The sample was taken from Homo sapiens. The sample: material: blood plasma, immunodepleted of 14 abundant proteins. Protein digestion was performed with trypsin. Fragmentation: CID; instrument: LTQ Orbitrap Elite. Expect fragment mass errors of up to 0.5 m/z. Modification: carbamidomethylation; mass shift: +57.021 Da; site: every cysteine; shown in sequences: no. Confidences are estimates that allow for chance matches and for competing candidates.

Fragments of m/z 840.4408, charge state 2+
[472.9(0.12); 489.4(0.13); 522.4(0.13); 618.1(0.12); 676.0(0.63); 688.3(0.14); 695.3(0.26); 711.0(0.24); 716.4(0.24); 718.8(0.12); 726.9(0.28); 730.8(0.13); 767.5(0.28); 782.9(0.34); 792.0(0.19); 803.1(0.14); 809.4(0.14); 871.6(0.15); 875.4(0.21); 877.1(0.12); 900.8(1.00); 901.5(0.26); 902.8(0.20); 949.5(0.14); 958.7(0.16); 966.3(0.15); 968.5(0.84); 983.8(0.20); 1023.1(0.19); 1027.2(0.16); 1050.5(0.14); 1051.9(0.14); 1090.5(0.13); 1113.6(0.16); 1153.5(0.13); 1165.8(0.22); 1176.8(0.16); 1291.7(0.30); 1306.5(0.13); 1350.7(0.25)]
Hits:
1. DSLQASLRPHADELK | high
Molecular formula: C71H118N22O25 | Error: +1.9 ppm | Organism: Homo sapiens | Neutral mass: 1678.867 Da | Order not fixed by the main ion series: S2-A5, S6-R8, H10-A11, E13-K15
Identified fragments: 809.4 [y7] | 1165.8 [y10] | 782.9 [y14^2] | 871.6 [b8] | 968.5 [b9] | 1176.8 [b11] | 1291.7 [b12]